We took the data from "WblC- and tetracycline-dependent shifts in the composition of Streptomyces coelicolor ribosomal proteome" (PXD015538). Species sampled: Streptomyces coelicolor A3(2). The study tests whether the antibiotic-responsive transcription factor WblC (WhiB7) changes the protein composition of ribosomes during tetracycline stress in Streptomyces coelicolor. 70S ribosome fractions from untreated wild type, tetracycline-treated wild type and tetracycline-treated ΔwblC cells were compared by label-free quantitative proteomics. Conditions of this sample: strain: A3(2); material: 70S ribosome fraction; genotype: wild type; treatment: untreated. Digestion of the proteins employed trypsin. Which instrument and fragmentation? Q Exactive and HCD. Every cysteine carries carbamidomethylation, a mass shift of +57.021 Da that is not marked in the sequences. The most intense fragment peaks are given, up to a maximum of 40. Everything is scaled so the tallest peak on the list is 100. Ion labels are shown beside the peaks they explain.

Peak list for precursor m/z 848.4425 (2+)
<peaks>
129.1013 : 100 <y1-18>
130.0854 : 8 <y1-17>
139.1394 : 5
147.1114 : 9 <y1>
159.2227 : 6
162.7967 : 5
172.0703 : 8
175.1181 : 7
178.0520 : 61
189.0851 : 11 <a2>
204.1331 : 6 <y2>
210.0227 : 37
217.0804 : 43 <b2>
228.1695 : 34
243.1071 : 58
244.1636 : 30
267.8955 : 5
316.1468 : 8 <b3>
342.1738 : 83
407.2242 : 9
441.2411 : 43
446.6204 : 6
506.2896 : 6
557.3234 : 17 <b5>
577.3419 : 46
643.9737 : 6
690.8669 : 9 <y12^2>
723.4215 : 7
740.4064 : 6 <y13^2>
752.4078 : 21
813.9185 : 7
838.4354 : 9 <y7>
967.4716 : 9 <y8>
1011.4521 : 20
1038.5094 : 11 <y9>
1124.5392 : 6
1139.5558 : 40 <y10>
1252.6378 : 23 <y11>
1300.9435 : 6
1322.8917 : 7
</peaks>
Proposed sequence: SEVKLTAETRTEFGK 0.99
Formula: C73H122N20O26
Monoisotopic mass: 1694.8839 Da
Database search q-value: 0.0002
Taxon: Streptomyces coelicolor
Precursor neutral mass: 1694.870 Da